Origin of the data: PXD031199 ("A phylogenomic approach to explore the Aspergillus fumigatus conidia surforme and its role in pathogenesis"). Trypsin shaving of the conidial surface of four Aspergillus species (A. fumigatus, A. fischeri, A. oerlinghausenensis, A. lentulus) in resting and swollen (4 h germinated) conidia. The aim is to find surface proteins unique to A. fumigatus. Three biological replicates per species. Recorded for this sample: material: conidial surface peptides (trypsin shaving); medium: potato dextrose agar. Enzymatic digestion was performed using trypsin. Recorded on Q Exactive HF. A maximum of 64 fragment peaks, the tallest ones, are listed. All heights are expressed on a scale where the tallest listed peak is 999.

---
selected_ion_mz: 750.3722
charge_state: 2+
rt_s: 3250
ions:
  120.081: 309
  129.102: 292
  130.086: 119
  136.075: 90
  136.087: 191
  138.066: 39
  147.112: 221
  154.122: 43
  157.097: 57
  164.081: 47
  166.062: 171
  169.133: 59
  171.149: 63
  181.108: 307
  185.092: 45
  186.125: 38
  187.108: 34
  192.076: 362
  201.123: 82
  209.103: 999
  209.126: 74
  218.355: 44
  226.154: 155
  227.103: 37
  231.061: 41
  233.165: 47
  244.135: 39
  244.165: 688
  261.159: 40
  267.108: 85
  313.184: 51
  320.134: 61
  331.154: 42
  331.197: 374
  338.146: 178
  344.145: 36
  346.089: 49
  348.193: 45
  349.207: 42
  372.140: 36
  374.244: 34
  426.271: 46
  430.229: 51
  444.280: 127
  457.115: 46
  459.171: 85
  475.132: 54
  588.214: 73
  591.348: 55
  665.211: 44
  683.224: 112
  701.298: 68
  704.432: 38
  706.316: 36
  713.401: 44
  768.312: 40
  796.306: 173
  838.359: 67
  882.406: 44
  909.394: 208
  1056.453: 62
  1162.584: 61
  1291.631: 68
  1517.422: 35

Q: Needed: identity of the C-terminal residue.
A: Lysine (K)

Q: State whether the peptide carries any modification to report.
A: None.

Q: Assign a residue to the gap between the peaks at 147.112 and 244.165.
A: Subtraction gives 97.053, which matches the residue mass of proline (P) (97.053).

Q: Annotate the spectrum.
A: 147.11 (y1); 244.17 (y2); 331.20 (y3); 444.28 (y4); 591.35 (y5); 704.43 (y6); 1162.58 (y10); 1291.63 (y11); 209.10 (b2); 338.15 (b3); 683.22 (b6); 796.31 (b7); 909.39 (b8); 1056.45 (b9); 129.10 (y1-H2O); 130.09 (y1-NH3); 226.15 (y2-H2O); 313.18 (y3-H2O); 426.27 (y4-H2O); 320.13 (b3-H2O); 665.21 (b6-H2O); 181.11 (a2); 768.31 (a7); 157.10 (internal SP-CO); 185.09 (internal SP); 201.12 (internal LS); 231.06 (internal DD); 233.17 (internal LF-CO); 261.16 (internal LF); 267.11 (internal HE); 344.15 (internal DDL); 346.09 (internal DDD); 348.19 (internal FLS); 374.24 (internal LLF); 459.17 (internal DDDL); 475.13 (internal EDDD); 120.08 (imm. F)

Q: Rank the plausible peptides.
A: AHEDDDLLFLSPK, confident, 99%

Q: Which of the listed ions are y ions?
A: y1, y2, y3, y4, y5, y6, y10 and y11.

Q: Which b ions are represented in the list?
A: b2, b3, b6, b7, b8 and b9.

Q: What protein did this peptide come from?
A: N-acetylglucosaminylphosphatidylinositol deacetylase (AFUA_8G00630, Q4WB08, Aspergillus fumigatus), residues 25 to 37.